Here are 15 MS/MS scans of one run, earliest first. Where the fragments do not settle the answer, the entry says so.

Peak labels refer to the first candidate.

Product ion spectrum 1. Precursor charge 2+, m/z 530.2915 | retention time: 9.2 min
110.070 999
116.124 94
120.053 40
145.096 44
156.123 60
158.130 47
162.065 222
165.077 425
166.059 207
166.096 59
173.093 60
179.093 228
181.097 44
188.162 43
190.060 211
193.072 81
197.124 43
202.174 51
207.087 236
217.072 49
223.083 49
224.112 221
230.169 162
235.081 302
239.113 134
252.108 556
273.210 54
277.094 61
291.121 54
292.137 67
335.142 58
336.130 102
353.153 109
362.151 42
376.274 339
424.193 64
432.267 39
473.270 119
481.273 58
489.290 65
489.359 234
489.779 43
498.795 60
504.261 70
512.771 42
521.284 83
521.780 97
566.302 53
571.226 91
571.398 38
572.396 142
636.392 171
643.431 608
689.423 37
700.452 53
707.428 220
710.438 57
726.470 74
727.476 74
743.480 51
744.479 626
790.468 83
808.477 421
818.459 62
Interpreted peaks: y_1 +K(+229.16) (376.274), y_2 +I (489.359), y_3 +M(+15.99) (636.392), y_4 +A (707.428), y_5 +T (808.477), y_6(2+) +H (473.270), b_2 +NH (252.108), b_3 +T (353.153), b_4 +A (424.193), b_5 +M(+15.99) (571.226), y_3-CH4SO (572.396), y_4-CH4SO (643.431), y_4-H2O (689.423), y_5-CH4SO (744.479), y_5-H2O (790.468), b_2-NH3 (235.081), b_3-H2O (335.142), b_3-NH3 (336.130), a_2 (224.112), precursor-H2O(2+) (521.284), precursor-NH3(2+) (521.780), internal TA-CO (145.096), internal TA (173.093), internal HT (239.113), imm H (110.070), whole tag (230.169)
ID: NHTAM(+15.99)IK(+229.16) [99%]
Elemental formula: C42[13C]4H79N12[15N]O13S
Precursor error: -5.8 ppm
Cleavages seen: 6 of 6
Stretches of unproven order: none

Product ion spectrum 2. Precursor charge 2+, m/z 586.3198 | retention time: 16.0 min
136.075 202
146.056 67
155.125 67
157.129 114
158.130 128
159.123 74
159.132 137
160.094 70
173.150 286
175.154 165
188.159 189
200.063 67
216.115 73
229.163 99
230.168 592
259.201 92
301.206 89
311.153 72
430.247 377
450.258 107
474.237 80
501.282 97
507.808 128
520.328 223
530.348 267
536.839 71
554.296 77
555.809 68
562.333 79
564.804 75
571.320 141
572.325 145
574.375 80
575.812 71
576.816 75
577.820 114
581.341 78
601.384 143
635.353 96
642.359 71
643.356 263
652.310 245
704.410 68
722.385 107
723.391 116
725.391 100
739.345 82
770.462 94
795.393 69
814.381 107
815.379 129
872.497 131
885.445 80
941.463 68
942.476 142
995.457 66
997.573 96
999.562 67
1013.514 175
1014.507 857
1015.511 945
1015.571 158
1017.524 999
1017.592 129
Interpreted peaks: y_3 +SGK(+229.16) (520.328), y_4 +D (635.353), y_5 +S (722.385), y_6 +Y (885.445), b_2 +(+229.16)-GY (450.258), b_4 +SD (652.310), b_5 +S (739.345), a_1 (259.201), imm Y (136.075), whole tag (230.168)
ID: (+229.16)-GYSDSGK(+229.16) [75%]; something else [25%]

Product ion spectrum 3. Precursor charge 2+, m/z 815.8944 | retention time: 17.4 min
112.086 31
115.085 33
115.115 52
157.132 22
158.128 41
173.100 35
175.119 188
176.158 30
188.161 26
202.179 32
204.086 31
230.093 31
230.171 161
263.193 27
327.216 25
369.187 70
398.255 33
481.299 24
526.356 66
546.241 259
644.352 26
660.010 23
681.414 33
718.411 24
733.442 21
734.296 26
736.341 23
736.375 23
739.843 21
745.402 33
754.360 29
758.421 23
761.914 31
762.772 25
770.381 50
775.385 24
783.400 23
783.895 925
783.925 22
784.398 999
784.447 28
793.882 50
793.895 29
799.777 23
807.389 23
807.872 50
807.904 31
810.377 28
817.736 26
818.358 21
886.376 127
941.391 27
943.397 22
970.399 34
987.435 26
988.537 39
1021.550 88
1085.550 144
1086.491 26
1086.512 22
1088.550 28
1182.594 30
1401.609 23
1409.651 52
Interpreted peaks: y_1 +R (175.119), y_4 +C(+57.02)PN (546.241), y_8 (886.376), y_9 +T (987.435), y_10 +V (1086.491), b_1 +(+229.16)-P (327.216), b_2 +A (398.255), b_4 +M(+15.99)V (644.352), b_5 +T (745.402), b_9 (1085.550), y_3-NH3 (369.187), y_9-NH3 (970.399), b_9-CH4SO (1021.550), precursor-CH4SO(2+) (783.895), precursor-NH3(2+) (807.389), imm R-NH3 (112.086), precursor-CH4SO(2+) iso1 (784.398)
ID: (+229.16)-PAM(+15.99)VTPGADC(+57.02)PNR [99%]
Elemental formula: C64[13C]4H112N19[15N]O22S2
Precursor error: -3.9 ppm
Cleavages seen: 7 of 12
Stretches of unproven order: P6-D9, C10-N12

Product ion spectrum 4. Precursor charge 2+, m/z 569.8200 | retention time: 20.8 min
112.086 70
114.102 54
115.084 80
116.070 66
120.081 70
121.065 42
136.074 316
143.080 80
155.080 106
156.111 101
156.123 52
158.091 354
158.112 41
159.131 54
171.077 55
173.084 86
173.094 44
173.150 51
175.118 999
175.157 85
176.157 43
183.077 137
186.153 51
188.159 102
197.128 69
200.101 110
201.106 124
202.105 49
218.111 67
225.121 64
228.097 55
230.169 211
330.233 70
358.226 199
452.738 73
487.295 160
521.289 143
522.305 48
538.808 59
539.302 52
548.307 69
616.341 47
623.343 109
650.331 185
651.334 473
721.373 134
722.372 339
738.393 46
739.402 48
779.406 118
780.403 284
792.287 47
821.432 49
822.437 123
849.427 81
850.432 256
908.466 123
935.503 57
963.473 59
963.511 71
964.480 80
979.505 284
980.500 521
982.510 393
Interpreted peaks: y_1 +R (175.118), y_4 +AQL (487.295), y_5 +E (616.341), y_6 +Y (779.406), b_1 +(+229.16)-Q (358.226), b_2 +Y (521.289), b_3 +E (650.331), b_4 +A (721.373), b_5 +Q (849.427), y_1-NH3 (158.091), a_1 (330.233), a_5 (821.432), imm R-NH3 (112.086), imm Y (136.074), whole tag (230.169), b_3 iso1 (651.334), b_4 iso1 (722.372), y_6 iso1 (780.403), a_5 iso1 (822.437), b_5 iso1 (850.432)
ID: (+229.16)-QYEAQLR isolated at M+2 [99%]
Elemental formula: C47[13C]4H82N13[15N]O15
Cleavages seen: 6 of 6
Stretches of unproven order: none

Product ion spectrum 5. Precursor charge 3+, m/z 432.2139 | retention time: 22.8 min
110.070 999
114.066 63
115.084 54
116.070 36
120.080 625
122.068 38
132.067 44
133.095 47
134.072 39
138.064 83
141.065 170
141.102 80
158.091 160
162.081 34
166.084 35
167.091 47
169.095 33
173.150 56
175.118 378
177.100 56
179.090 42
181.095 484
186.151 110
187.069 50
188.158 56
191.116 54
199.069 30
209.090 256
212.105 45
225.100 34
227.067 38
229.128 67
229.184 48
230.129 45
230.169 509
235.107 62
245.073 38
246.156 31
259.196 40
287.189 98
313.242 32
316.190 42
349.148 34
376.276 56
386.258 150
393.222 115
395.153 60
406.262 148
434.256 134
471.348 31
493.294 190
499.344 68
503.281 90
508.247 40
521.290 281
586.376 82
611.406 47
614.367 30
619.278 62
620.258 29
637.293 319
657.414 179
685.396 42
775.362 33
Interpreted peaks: y_1 +R (175.118), y_2 +A (246.156), y_3 +F (393.222), y_4 +D (508.247), y_5 +E (637.293), b_1 +(+229.16)-G (287.189), b_2 +F (434.256), b_3 +S (521.290), y_1-NH3 (158.091), y_2-NH3 (229.128), y_5-H2O (619.278), y_5-NH3 (620.258), b_3-H2O (503.281), a_1 (259.196), a_2 (406.262), a_3 (493.294), internal ED-H2O (227.067), internal FS (235.107), internal ED (245.073), imm H (110.070), imm F (120.080), whole tag (230.169)
ID: (+229.16)-GFSHEDFAR [99%]
Elemental formula: C55[13C]4H84N15[15N]O17
Precursor error: -8.2 ppm
Cleavages seen: 8 of 8
Stretches of unproven order: none

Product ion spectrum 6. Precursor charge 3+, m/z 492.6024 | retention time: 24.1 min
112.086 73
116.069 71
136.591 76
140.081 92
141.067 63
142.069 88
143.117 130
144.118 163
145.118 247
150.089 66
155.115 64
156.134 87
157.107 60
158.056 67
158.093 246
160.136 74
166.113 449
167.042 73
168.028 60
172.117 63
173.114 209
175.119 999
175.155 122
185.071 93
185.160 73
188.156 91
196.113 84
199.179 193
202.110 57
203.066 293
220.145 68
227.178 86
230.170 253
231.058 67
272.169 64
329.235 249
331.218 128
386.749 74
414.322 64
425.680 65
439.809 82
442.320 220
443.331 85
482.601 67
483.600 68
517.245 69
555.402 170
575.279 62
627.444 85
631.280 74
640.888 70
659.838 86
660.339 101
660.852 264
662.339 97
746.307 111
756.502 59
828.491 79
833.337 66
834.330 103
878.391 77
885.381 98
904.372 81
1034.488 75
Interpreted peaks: y_1 +R (175.119), y_2 +R (331.218), y_2(2+) (166.113), y_7(2+) (425.680), y_9 +LA (1034.488), b_1 +(+229.16)-V (329.235), b_2 +L (442.320), b_3 +L (555.402), b_6 +ASD (828.491), y_1-H2O (157.107), y_1-NH3 (158.093), y_5-NH3 (631.280), y_6-NH3 (746.307), y_7-NH3 (833.337), y_8-NH3 (904.372), a_2 (414.322), imm R-NH3 (112.086), whole tag (230.170)
ID: (+229.16)-VLLASDDSDRR [99%]
Elemental formula: C58[13C]4H107N18[15N]O22
Precursor error: -6.0 ppm
Cleavages seen: 7 of 10
Stretches of unproven order: S5-D6, D7-D9

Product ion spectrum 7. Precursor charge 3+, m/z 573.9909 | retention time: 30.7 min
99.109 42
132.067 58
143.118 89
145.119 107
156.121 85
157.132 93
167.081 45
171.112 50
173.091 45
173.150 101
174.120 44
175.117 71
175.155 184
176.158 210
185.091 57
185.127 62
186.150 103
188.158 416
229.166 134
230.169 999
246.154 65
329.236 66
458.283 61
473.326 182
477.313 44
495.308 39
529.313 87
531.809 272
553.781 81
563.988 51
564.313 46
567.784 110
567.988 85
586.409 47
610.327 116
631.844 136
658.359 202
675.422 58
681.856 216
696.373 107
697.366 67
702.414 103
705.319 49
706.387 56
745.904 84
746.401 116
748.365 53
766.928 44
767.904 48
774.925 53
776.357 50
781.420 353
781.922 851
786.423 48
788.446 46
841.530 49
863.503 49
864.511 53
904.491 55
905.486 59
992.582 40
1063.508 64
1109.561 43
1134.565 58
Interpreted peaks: no assignments
ID: none found

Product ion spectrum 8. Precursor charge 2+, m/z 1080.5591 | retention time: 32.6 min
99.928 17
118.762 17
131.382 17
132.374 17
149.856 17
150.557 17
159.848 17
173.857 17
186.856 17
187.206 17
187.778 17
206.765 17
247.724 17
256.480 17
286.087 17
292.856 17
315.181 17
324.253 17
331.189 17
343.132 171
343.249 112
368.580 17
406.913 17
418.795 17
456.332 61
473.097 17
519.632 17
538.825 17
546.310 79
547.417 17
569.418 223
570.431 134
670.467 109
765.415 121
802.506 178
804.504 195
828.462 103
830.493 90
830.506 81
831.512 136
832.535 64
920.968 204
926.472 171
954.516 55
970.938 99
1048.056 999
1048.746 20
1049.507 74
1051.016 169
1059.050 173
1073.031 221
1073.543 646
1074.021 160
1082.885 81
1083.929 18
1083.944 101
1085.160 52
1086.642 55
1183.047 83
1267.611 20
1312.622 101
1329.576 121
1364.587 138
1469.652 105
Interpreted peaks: b_1 +(+229.16)-I (343.249), b_2 +I (456.332), b_3 +I (569.418), b_4 +T (670.467), b_5 +C(+57.02) (830.506), precursor-CH4SO(2+) (1048.056), b_5 iso1 (831.512)
ID: (+229.16)-IIITC(+57.02)PPSQAM(+15.99)QQEAAR isolated at M+1 [40%]; something else [60%]

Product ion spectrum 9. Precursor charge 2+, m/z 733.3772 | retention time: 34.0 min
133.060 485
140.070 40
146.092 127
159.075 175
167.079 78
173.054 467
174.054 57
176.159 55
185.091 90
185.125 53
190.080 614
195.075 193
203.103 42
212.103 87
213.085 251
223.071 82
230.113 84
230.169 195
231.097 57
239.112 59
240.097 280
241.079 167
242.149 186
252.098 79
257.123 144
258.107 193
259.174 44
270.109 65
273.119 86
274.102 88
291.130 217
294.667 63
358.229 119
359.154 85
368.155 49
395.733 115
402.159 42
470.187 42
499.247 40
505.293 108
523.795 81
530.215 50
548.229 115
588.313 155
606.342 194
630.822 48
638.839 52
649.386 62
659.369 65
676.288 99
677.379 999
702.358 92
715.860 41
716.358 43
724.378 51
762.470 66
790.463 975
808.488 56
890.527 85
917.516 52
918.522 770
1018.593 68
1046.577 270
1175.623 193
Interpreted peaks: y_1 +N (133.060), y_2 +G (190.080), y_3 +T (291.130), y_5 +QE (548.229), y_6 +Q (676.288), b_1 +(+229.16)-Q (358.229), b_2 +F (505.293), b_3 +T (606.342), b_4 +A (677.379), b_5 +L (790.463), b_6 +Q (918.522), b_7 +Q (1046.577), b_8 +E (1175.623), y_2-NH3 (173.054), y_3-H2O (273.119), y_3-NH3 (274.102), y_4-H2O (402.159), y_5-H2O (530.215), b_4-H2O (659.369), a_4 (649.386), a_5 (762.470), a_6 (890.527), precursor-H2O(2+) (724.378), internal TG (159.075), internal ET-CO (203.103), internal ET-H2O (213.085), internal QE-CO (230.113), internal ET (231.097), internal QE-H2O (240.097), internal LQ (242.149), internal QQ (257.123), internal QE (258.107), internal QET (359.154), internal LQQE (499.247), whole tag (230.169)
ID: (+229.16)-QFTALQQETGN [99%]
Elemental formula: C60[13C]4H101N16[15N]O22
Precursor error: -0.9 ppm
Cleavages seen: 10 of 10
Stretches of unproven order: none

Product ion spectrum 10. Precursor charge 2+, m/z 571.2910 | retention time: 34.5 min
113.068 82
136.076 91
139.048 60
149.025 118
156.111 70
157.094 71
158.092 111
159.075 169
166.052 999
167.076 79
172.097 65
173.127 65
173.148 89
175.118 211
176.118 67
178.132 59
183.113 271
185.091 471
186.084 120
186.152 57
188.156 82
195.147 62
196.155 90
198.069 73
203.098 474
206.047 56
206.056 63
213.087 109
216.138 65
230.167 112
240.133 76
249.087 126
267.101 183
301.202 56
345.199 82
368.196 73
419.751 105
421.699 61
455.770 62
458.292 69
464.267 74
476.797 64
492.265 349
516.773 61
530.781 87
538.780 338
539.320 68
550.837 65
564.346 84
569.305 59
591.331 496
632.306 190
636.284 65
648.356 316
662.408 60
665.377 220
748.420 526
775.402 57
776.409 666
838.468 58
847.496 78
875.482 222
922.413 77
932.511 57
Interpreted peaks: y_1 +M(+15.99) (166.052), y_2 +T (267.101), b_1 +(+229.16)-D (345.199), b_2 +F (492.265), b_3 +V (591.331), b_4 +G (648.356), b_5 +Q (776.409), b_6 +V (875.482), y_2-H2O (249.087), y_6-H2O (632.306), a_2 (464.267), a_5 (748.420)
ID: (+229.16)-DFVGQVTM(+15.99) [99%]
Elemental formula: C47[13C]4H81N10[15N]O16S
Precursor error: -1.2 ppm
Cleavages seen: 7 of 7
Stretches of unproven order: none

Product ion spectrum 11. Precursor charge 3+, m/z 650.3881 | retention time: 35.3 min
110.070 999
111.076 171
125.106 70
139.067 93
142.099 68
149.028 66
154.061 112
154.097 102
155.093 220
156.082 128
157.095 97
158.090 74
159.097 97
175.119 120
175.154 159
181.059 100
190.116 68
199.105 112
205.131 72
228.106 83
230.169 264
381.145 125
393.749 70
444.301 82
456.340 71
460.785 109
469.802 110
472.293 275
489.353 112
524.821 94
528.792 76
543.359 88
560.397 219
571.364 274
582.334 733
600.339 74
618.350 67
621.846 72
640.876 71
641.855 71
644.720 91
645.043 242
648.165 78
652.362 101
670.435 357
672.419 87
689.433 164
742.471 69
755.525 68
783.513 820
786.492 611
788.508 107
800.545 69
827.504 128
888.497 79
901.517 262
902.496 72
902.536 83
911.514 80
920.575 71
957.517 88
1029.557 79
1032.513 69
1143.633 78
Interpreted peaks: no assignments
ID: not identified

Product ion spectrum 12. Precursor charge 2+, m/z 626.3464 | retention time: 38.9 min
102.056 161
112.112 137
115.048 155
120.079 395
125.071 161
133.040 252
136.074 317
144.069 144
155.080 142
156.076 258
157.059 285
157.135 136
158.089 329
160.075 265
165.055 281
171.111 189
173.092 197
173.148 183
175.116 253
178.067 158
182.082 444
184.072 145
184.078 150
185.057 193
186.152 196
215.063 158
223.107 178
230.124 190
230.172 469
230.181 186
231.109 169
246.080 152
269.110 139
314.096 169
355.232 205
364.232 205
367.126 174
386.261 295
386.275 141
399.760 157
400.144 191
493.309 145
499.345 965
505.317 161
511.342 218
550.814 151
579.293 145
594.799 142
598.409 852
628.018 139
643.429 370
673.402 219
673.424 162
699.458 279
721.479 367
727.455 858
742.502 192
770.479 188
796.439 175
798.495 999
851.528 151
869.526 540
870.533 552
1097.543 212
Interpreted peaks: y_1 +Y (182.082), y_2 +S (269.110), b_2 +(+229.16)-GV (386.261), b_3 +I (499.345), b_4 +V (598.409), b_5 +E (727.455), b_6 +A (798.495), b_7 +A (869.526), b_7-H2O (851.528), a_5 (699.458), imm E (102.056), imm Y (136.074), whole tag (230.172), b_7 iso1 (870.533)
ID: (+229.16)-GVIVEAANSY [90%]
Elemental formula: C53[13C]4H91N12[15N]O18
Precursor error: +5.8 ppm
Cleavages seen: 8 of 9
Stretches of unproven order: G1-V2

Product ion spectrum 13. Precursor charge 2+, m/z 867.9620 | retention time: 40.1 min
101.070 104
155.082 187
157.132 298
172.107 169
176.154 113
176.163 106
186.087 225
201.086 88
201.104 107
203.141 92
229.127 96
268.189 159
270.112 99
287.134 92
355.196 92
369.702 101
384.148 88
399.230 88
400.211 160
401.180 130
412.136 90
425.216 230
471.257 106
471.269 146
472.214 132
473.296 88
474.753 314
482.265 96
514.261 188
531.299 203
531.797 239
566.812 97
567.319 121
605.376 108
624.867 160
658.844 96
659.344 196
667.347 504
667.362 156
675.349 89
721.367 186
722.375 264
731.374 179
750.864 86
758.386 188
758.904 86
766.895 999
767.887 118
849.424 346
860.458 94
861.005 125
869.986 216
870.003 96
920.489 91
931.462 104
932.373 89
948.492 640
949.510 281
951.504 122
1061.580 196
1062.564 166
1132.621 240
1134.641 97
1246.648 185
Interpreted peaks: y_2 +LA (203.141), b_4 (721.367), b_5 +Q (849.424), b_6 +V (948.492), b_7 +L (1061.580), b_8 +A (1132.621), b_9 +N (1246.648), y_5-H2O (471.257), b_6-NH3 (931.462), imm Q (101.070)
ID: (+229.16)-AYQEQVLANSQALA [99%]
Elemental formula: C73[13C]4H124N19[15N]O25
Precursor error: -3.3 ppm
Cleavages seen: 7 of 13
Stretches of unproven order: A1-E4, S10-A12, L13-A14

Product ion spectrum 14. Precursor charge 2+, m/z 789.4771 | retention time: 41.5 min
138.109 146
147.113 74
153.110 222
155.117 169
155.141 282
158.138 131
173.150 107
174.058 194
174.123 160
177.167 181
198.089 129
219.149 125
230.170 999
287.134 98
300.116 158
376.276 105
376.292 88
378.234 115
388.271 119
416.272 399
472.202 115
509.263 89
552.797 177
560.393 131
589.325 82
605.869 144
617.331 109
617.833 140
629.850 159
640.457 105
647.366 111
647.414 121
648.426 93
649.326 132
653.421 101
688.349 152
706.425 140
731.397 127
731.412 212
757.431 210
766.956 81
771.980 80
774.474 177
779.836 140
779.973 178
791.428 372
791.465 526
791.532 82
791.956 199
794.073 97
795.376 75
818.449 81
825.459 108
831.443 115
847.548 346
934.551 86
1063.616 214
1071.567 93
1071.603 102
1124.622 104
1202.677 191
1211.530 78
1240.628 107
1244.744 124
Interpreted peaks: y_1 +K(+229.16) (376.276), y_3 +AI (560.393), y_6 +SLS (847.548), y_8 +TD (1063.616), b_2 +(+229.16)-SV (416.272), b_5 +VTD (731.412), b_6 +S (818.449), b_10 (1202.677), y_10-NH3 (1244.744), b_9-H2O (1071.603), a_2 (388.271), whole tag (230.170)
ID: (+229.16)-SVVTDSLSAIK(+229.16) [99%]
Elemental formula: C64[13C]8H126N14[15N]2O22
Precursor error: -2.9 ppm
Cleavages seen: 6 of 10
Stretches of unproven order: S1-V2, T4-D5, L7-S8, A9-I10

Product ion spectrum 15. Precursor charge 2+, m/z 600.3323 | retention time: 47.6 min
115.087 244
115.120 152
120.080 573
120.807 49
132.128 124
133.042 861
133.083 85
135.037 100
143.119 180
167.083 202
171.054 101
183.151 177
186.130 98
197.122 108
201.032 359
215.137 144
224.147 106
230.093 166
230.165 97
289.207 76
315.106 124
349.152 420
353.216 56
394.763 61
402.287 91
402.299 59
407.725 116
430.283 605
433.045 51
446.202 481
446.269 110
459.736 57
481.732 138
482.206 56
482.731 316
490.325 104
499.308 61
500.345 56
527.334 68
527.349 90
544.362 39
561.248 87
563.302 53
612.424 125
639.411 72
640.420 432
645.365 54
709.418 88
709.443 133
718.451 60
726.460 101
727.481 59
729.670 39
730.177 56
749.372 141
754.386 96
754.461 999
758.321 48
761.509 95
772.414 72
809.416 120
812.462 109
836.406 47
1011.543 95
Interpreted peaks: y_3 +C(+57.02)GL (349.152), y_4 +P (446.202), b_2 +(+229.16)-SL (430.283), b_3 +P (527.334), b_4 +I (640.420), b_5 +N (754.461), b_7 +PC(+57.02) (1011.543), a_1 (289.207), a_2 (402.287), a_4 (612.424), imm C(cam) (133.042)
ID: (+229.16)-SLPINPC(+57.02)GL [98%]
Elemental formula: C50[13C]4H91N12[15N]O15S
Precursor error: -6.9 ppm
Cleavages seen: 6 of 8
Stretches of unproven order: S1-L2, G8-L9

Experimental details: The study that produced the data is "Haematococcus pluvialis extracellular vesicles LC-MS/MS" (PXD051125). The sample: organism: Haematococcus pluvialis; material: extracellular vesicles from culture medium; treatment: high light (350 µmol/m2/s) and sodium acetate (45 mM) stress; extract: exosome protein extraction kit, tryptic peptides; method: TMT labelling, HPLC fractionation, LC-MS/MS. enzyme=trypsin.